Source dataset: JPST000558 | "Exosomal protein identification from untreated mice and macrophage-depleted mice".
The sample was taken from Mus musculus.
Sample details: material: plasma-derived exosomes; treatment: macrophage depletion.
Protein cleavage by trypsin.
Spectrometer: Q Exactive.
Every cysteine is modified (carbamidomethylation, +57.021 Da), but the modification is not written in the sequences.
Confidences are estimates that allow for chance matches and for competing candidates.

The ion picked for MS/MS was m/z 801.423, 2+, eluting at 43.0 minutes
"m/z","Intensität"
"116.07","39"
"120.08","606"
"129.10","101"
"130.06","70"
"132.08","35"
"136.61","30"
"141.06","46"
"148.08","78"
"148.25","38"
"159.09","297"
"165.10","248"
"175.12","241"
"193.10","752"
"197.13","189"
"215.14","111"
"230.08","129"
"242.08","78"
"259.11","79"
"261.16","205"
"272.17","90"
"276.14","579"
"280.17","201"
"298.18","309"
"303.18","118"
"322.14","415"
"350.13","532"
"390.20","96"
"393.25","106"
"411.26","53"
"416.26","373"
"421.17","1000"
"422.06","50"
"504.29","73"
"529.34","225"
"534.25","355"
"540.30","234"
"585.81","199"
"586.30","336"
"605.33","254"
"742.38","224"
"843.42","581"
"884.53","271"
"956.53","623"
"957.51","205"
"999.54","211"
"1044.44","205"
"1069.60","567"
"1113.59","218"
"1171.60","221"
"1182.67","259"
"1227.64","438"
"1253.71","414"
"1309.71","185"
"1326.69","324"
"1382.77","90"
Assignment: FQVNNDNQLLLQR
How sure: firm
Modifications: none | Molecular formula: C69H112N22O22 | Calculated monoisotopic mass: 1600.8322 Da | Bonds covered: 9 of 12 | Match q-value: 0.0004 | Protein's organism: Mus musculus | Order not shown by the fragments: F1-Q2, N7-L9
Fragment assignments: 120.08 Imm-F, 175.12 y1, 259.11 b2-NH3, 276.14 b2, 303.18 y2, 416.26 y3, 529.34 y4, 605.33 y10-H2O^2, 884.53 y7, 999.54 y8, 1113.59 y9, 1227.64 y10, 1309.71 y11-NH3, 1326.69 y11